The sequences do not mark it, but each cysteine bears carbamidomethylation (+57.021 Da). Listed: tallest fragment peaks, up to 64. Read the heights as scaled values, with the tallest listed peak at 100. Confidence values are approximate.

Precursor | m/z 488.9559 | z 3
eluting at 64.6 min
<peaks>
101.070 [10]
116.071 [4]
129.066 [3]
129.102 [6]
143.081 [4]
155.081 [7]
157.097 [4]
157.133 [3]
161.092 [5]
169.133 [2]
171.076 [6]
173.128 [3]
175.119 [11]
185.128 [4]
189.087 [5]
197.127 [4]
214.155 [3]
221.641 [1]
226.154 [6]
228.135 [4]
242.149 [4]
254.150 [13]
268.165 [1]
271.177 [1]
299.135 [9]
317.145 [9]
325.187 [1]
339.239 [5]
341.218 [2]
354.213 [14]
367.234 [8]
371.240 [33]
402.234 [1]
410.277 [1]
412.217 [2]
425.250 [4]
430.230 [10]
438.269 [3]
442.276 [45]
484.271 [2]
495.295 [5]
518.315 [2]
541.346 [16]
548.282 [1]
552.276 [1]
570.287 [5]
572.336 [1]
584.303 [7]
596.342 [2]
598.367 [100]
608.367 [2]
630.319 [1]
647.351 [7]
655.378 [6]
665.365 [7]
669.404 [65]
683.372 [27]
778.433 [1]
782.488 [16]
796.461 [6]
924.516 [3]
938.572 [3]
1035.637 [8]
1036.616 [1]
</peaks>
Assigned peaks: 175.119: y1 +R, 371.240: y3 +PV, 442.276: y4 +A, 221.641: y4++, 541.346: y5 +V, 271.177: y5++, 598.367: y6 +G, 669.404: y7 +A, 782.488: y8 +L, 938.572: y10 +GV, 1035.637: y11 +P, 518.315: y11++, 189.087: b2 +ST, 317.145: b3 +Q, 430.230: b4 +L, 584.303: b6 +PG, 683.372: b7 +V, 796.461: b8 +L, 924.516: b10 +AG, 354.213: y3-NH3, 425.250: y4-NH3, 171.076: b2-H2O, 299.135: b3-H2O, 412.217: b4-H2O, 665.365: b7-H2O, 161.092: a2, 402.234: a4, 655.378: a7, 129.066: internal-AG, 129.102: internal-GV-CO, 155.081: internal-PG, 157.097: internal-GV, 157.133: internal-LA-CO, 169.133: internal-PV-CO, 185.128: internal-LA, 197.127: internal-PV, 214.155: internal-QL-CO, 228.135: internal-AGV, 242.149: internal-QL, 254.150: internal-PGV, 268.165: internal-LPG, 325.187: internal-GVAP, 341.218: internal-GVLA, 367.234: internal-LPGV, 438.269: internal-PGVLA, 495.295: internal-PGVLAG, 101.070: Q immonium
Match: STQLPGVLAGVAPVR (confident, 99%)
Molecular formula: C65H113N19O19
Mass error: -0.1 ppm
Bond coverage: 12 of 14
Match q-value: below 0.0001
From protein: Autophagy-related protein 2 (SMACR_05551, A0A8S8ZW19)
Residues: 1828-1842
Organism: Sordaria macrospora
Precursor neutral mass: 1463.846 Da

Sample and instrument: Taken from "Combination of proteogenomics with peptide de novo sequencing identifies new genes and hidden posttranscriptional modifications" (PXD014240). The origin of the sample is Sordaria macrospora. Conditions of this sample: strain: R19027 (wild type); genotype: wild type; genome: PRJNA391581; material: mycelium; time: 7 days; medium: BMM liquid medium; method: trypsin digestion, pH 8. The digest was prepared with trypsin.